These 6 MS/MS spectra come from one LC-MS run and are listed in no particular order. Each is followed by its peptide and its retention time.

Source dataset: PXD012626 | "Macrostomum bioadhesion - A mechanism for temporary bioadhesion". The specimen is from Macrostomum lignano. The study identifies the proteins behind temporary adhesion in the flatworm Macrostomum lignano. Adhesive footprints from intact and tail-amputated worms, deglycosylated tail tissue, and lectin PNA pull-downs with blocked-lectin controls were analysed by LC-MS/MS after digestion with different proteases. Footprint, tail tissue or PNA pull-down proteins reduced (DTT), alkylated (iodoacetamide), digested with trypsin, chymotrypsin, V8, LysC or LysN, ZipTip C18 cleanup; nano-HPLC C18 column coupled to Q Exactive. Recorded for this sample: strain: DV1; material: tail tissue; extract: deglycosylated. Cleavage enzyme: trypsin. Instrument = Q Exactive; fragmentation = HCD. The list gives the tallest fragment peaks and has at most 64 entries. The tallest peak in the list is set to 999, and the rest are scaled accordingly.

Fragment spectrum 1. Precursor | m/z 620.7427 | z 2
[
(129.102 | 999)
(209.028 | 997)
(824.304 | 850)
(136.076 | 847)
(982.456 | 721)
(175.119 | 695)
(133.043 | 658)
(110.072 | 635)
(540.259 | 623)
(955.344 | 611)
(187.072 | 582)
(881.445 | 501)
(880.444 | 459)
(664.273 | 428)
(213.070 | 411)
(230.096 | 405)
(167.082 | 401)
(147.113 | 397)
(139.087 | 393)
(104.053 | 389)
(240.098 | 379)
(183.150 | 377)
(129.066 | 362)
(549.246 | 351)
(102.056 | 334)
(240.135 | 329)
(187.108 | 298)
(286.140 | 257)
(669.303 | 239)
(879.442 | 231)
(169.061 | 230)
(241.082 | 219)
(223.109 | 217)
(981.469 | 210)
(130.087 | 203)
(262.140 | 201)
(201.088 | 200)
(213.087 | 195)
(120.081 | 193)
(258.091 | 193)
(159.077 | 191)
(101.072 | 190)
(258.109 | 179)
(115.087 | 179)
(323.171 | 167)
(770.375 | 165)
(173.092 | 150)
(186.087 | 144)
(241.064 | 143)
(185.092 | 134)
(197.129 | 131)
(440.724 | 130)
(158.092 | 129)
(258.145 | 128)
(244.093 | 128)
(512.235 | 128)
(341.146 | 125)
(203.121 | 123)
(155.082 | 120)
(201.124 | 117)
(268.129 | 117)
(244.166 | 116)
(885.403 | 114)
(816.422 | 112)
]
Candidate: EGVMC[+57.0215]DENMR
Match probability: 99%
Ions assigned: 175.119 -> y1; 549.246 -> y4; 664.273 -> y5; 824.304 -> y6; 955.344 -> y7; 187.072 -> b2; 286.140 -> b3; 158.092 -> y1-NH3; 169.061 -> b2-H2O; 268.129 -> b3-H2O; 102.056 -> a1; 159.077 -> a2; 258.145 -> a3; 104.053 -> immonium M; 133.043 -> immonium C(cam)
RT (min): 26.6

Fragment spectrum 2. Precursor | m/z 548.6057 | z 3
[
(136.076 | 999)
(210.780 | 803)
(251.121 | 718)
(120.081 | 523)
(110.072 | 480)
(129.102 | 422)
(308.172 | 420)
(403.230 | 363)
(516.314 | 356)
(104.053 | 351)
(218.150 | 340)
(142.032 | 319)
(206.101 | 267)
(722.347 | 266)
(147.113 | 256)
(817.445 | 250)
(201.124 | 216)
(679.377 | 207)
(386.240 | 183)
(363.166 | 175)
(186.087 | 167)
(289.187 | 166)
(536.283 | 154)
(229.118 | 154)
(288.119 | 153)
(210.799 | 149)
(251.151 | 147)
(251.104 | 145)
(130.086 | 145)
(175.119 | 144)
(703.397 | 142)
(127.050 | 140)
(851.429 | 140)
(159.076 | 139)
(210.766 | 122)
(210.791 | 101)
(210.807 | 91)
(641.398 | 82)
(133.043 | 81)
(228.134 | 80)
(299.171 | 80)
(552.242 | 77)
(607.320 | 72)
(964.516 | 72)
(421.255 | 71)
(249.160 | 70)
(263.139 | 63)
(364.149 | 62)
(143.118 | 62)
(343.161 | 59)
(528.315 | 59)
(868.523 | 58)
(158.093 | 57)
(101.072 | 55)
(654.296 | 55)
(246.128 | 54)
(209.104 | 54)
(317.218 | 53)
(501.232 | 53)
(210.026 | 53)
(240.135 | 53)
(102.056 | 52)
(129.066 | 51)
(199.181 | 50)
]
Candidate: VAHLDADAGDYINAAK
Match probability: 99%
Ions assigned: 147.113 -> y1; 218.150 -> y2; 289.187 -> y3; 403.230 -> y4; 516.314 -> y5; 679.377 -> y6; 851.429 -> y8; 308.172 -> b3; 421.255 -> b4; 536.283 -> b5; 607.320 -> b6; 722.347 -> b7; 129.102 -> y1-H2O; 130.086 -> y1-NH3; 201.124 -> y2-NH3; 143.118 -> a2; 299.171 -> internal INA; 110.072 -> immonium H; 136.076 -> immonium Y
RT (min): 35.4

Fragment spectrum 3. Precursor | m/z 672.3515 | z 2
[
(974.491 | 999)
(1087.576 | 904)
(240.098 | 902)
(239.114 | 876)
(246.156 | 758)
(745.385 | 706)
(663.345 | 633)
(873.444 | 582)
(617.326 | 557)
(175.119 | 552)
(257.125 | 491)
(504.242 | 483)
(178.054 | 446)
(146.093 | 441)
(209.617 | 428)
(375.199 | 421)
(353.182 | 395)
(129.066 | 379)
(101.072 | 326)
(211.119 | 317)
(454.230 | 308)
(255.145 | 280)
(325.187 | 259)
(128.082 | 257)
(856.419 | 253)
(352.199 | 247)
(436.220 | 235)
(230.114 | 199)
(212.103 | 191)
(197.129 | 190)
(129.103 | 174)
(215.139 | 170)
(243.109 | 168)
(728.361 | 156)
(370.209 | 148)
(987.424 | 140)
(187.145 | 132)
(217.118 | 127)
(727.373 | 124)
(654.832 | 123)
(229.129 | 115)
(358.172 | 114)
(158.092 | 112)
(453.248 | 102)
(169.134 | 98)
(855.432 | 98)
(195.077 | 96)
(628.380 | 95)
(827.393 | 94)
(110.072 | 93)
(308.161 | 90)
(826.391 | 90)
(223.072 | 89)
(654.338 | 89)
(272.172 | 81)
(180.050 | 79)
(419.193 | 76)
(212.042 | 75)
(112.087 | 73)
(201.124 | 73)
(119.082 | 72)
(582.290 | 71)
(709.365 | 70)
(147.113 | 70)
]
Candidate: QQLTQQLEEAR
Match probability: 99%
Ions assigned: 175.119 -> y1; 246.156 -> y2; 375.199 -> y3; 504.242 -> y4; 617.326 -> y5; 745.385 -> y6; 873.444 -> y7; 974.491 -> y8; 1087.576 -> y9; 257.125 -> b2; 370.209 -> b3; 727.373 -> b6; 158.092 -> y1-NH3; 358.172 -> y3-NH3; 728.361 -> y6-NH3; 855.432 -> y7-H2O; 856.419 -> y7-NH3; 239.114 -> b2-H2O; 240.098 -> b2-NH3; 352.199 -> b3-H2O; 353.182 -> b3-NH3; 453.248 -> b4-H2O; 454.230 -> b4-NH3; 582.290 -> b5-NH3; 709.365 -> b6-H2O; 101.072 -> a1; 229.129 -> a2; 663.345 -> p-H2O²⁺; 187.145 -> internal LT-CO; 197.129 -> internal LT-H2O; 212.103 -> internal TQ-H2O; 215.139 -> internal LT; 230.114 -> internal TQ; 112.087 -> immonium R-NH3
RT (min): 31.1

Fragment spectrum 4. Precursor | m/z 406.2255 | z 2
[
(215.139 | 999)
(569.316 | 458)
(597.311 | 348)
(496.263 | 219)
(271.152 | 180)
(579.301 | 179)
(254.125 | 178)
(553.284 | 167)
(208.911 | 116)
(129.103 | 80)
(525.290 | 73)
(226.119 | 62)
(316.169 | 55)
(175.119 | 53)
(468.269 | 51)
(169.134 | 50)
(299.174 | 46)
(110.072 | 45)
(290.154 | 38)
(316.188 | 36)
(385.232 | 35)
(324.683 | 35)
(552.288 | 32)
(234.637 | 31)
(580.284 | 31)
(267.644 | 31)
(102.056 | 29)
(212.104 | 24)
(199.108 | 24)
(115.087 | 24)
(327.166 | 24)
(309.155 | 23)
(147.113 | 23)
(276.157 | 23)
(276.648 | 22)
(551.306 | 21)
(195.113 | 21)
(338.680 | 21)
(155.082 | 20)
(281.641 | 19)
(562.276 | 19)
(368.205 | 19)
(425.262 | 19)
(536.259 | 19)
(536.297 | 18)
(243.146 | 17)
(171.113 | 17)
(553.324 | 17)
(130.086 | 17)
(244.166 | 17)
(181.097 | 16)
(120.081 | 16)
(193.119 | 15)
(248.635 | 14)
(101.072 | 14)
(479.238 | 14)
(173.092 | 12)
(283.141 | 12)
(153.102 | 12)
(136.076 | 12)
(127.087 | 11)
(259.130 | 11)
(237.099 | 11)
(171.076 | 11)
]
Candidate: NRPQTPV
Match probability: 85%
Next best: none of these (prob. 15%)
Ions assigned: 215.139 -> y2; 316.188 -> y3; 271.152 -> b2; 368.205 -> b3; 496.263 -> b4; 248.635 -> b4²⁺; 597.311 -> b5; 254.125 -> b2-NH3; 479.238 -> b4-NH3; 579.301 -> b5-H2O; 580.284 -> b5-NH3; 290.154 -> b5-H2O²⁺; 338.680 -> b6-H2O²⁺; 468.269 -> a4; 569.316 -> a5; 171.113 -> internal TP-CO; 181.097 -> internal TP-H2O; 199.108 -> internal TP; 226.119 -> internal PQ; 309.155 -> internal PQT-H2O; 327.166 -> internal PQT; 101.072 -> immonium Q
RT (min): 19.0

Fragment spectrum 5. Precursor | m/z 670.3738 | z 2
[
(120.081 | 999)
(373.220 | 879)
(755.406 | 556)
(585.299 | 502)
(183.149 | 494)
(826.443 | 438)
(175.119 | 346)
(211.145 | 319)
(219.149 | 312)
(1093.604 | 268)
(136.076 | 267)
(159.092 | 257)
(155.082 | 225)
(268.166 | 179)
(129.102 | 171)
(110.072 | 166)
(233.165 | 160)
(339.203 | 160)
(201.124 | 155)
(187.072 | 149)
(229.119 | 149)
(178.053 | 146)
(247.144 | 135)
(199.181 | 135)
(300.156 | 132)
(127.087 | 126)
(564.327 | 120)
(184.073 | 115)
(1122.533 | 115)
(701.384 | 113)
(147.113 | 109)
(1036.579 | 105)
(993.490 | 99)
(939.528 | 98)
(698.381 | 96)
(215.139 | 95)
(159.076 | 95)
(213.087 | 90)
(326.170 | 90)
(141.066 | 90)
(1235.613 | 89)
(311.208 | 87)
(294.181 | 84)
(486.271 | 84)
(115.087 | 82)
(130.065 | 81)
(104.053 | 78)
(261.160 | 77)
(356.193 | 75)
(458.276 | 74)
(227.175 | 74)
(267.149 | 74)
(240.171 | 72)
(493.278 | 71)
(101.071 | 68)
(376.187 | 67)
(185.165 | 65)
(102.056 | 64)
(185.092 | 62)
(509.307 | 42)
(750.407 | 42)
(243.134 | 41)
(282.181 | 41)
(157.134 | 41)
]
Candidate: VFGPLAGLPDPTR
Match probability: 99%
Ions assigned: 175.119 -> y1; 373.220 -> y3; 585.299 -> y5; 698.381 -> y6; 755.406 -> y7; 826.443 -> y8; 939.528 -> y9; 1036.579 -> y10; 1093.604 -> y11; 247.144 -> b2; 356.193 -> y3-NH3; 219.149 -> a2; 127.087 -> internal GP-CO; 155.082 -> internal GP; 183.149 -> internal PL-CO; 185.092 -> internal PD-CO; 211.145 -> internal PL; 213.087 -> internal PD; 268.166 -> internal GPL; 282.181 -> internal PLA; 326.170 -> internal LPD; 339.203 -> internal GPLA; 120.081 -> immonium F
RT (min): 49.7

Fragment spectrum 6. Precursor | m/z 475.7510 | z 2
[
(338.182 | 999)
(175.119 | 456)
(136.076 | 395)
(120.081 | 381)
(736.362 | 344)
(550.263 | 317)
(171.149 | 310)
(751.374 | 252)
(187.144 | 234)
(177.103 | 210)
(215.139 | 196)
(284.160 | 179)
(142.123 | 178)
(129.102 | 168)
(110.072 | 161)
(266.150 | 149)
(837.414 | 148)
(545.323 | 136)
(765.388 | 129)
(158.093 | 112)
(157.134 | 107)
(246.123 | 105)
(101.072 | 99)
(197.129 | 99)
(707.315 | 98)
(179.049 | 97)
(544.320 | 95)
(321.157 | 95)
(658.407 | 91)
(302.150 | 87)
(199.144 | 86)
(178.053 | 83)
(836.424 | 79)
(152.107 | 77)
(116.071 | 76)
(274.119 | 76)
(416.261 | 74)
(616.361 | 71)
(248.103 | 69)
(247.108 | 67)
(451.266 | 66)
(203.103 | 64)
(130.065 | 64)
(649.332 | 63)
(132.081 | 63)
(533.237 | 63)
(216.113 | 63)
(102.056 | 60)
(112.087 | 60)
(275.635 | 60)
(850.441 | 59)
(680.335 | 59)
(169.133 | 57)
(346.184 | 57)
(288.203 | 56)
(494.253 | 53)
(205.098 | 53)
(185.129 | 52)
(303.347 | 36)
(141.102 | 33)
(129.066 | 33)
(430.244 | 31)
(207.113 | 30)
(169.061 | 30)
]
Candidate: LTSVPDYR
Match probability: 99%
Ions assigned: 175.119 -> y1; 338.182 -> y2; 550.263 -> y4; 275.635 -> y4²⁺; 649.332 -> y5; 736.362 -> y6; 837.414 -> y7; 215.139 -> b2; 158.093 -> y1-NH3; 321.157 -> y2-NH3; 533.237 -> y4-NH3; 197.129 -> b2-H2O; 284.160 -> b3-H2O; 187.144 -> a2; 112.087 -> immonium R-NH3; 136.076 -> immonium Y
RT (min): 27.9